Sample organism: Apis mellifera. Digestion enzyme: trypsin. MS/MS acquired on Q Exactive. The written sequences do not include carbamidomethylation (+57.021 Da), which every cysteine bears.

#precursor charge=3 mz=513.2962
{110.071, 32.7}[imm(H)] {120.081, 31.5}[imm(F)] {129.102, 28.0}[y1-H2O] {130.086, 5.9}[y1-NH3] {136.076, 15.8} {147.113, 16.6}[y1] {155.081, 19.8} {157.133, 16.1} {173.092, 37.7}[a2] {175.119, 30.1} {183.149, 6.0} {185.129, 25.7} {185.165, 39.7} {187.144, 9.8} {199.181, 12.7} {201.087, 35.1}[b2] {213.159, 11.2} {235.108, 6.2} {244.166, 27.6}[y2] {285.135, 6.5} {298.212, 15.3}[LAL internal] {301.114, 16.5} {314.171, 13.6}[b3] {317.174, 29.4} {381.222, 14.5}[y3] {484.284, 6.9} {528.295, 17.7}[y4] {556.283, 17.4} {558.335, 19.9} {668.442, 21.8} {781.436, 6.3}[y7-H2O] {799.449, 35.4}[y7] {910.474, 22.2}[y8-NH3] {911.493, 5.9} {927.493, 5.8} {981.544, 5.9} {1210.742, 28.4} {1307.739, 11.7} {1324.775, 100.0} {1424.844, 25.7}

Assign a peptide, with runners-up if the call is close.
1) AELALLQGTLFHPK (confidence 0.99)

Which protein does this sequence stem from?
Enoyl-CoA delta isomerase 1, mitochondrial (LOC552000, A0A7M7R9Y8), residues 179 to 192.

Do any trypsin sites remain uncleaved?
It has none.